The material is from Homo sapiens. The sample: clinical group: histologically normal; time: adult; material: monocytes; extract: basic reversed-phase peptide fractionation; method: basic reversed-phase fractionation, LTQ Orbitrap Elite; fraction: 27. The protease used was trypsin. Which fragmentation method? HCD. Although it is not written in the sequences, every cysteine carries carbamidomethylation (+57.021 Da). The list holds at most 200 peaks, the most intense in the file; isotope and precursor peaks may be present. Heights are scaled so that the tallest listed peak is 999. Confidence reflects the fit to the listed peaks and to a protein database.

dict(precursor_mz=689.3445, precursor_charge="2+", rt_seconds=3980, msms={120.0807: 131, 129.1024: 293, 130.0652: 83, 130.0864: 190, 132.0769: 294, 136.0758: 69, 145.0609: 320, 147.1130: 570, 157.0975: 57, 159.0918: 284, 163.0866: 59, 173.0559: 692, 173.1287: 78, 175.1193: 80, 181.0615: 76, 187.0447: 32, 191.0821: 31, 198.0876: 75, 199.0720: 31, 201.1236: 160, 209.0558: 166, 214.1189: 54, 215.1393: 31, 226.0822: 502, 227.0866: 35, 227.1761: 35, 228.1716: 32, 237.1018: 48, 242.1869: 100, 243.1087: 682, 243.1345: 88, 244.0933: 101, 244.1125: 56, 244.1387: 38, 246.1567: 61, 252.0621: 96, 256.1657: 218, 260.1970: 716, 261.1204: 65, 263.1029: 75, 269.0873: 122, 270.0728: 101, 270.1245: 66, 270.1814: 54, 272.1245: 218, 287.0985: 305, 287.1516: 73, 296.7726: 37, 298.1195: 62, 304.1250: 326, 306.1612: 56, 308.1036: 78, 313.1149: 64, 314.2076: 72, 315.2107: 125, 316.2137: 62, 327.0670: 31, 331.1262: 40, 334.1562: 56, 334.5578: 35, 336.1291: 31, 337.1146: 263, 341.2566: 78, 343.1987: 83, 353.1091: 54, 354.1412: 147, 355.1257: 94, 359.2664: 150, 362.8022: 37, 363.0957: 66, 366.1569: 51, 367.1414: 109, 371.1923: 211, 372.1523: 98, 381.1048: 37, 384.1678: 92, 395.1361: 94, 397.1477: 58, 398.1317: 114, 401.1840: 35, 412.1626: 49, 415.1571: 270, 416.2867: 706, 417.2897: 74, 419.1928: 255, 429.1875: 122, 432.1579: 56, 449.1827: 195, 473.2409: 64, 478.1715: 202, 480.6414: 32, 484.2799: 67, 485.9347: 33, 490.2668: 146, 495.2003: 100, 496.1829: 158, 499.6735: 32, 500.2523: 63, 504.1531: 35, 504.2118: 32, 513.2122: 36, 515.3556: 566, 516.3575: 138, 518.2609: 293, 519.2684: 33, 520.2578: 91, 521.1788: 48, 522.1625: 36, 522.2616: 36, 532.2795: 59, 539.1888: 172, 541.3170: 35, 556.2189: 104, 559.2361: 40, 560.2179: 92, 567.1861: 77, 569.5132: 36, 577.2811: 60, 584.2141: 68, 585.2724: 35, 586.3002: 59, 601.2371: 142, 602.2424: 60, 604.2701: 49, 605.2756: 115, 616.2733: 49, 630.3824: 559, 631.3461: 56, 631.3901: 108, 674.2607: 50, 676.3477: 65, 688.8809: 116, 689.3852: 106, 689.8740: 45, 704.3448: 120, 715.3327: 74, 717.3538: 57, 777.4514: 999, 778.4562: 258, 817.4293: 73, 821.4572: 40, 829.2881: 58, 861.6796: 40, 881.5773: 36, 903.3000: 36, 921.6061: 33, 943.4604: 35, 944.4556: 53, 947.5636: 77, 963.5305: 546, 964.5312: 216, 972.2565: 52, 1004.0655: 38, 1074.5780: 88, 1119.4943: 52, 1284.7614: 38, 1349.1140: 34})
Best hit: [Carbamyl]-ENQWFDVGVIK (very strong, 99%)
Theoretical neutral mass: 1376.6725 Da; Error: +1.4 ppm; Matched intensity: 56%; Bonds covered: 10 of 10; Protein: Host cell factor 1 (HCFC1, P51610); Measured neutral mass: 1376.674 Da; Residues whose order the peaks leave open: none
Annotation: 120.0807 is immonium F, 129.1024 is y1-18, 130.0864 is y1-17, 145.0609 is a1, 147.1130 is y1, 157.0975 is internal VG, 159.0918 is immonium W, 173.0559 is b1, 242.1869 is y2-18, 243.1087 is internal NQ, 244.1125 is internal NQ isotope, 256.1657 is internal VGV, 260.1970 is y2, 263.1029 is internal FD, 269.0873 is b2-18, 270.0728 is b2-17, 270.1814 is internal GVI, 272.1245 is internal DVG, 287.0985 is b2, 306.1612 is internal WF-28, 334.1562 is internal WF, 341.2566 is y3-18, 359.2664 is y3, 371.1923 is internal DVGV, 397.1477 is b3-18, 398.1317 is b3-17, 415.1571 is b3, 416.2867 is y4, 417.2897 is y4 isotope, 419.1928 is internal FDVG, 429.1875 is internal NQW, 449.1827 is internal WFD, 515.3556 is y5, 516.3575 is y5 isotope, 584.2141 is b4-17, 601.2371 is b4, 602.2424 is b4 isotope, 630.3824 is y6, 631.3901 is y6 isotope, 777.4514 is y7, 778.4562 is y7 isotope, 963.5305 is y8, 964.5312 is y8 isotope